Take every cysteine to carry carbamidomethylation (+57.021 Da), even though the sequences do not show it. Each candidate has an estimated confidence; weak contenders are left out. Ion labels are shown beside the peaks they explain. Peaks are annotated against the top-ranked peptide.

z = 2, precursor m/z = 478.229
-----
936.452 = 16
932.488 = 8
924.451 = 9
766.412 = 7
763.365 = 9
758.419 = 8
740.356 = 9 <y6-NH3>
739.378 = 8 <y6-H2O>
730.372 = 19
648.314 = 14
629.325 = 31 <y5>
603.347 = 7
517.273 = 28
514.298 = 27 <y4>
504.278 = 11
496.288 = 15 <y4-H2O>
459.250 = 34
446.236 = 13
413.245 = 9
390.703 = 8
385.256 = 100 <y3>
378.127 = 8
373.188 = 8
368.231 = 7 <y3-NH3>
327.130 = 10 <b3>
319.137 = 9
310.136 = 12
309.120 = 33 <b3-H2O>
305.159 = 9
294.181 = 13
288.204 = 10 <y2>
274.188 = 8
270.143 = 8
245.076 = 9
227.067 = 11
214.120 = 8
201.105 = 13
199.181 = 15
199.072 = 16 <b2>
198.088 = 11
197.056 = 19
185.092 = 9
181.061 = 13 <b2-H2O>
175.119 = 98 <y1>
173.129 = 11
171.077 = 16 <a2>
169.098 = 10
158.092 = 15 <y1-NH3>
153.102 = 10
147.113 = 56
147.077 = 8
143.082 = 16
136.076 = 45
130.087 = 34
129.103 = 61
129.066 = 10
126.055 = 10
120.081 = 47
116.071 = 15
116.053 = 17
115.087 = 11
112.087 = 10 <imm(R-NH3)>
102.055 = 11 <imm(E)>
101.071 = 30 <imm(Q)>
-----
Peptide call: (-17.03)-QSQDEPLR
Est. probability: 0.99
Modified residues: cyclisation to pyroglutamate on the N-terminus
Molecular formula: C39H62N12O16
Calculated monoisotopic mass: 954.4407 Da
Matched intensity: 39%
Bonds covered: 6 of 7
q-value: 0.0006
Source protein: TAR DNA-binding protein 43 (TARDBP, Q13148)
Residues: 182-189

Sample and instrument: Biological source: Homo sapiens. The study maps chromatin-bound STAG1 (SA1) interaction partners in HCT116 cells with and without acute auxin-induced RAD21 (cohesin) degradation. SA1 immunoprecipitations from untreated, auxin-treated, control siRNA and SA1 siRNA cells, plus IgG mock pulldowns, were compared by label-free quantification in three biological replicates. Experimental condition: strain: HCT116 RAD21-mAID-mClover OsTIR1; material: chromatin-bound protein immunoprecipitate. The digestion used trypsin. Which instrument? Q Exactive. The software merged each recognised isotope cluster into one peak at charge 1.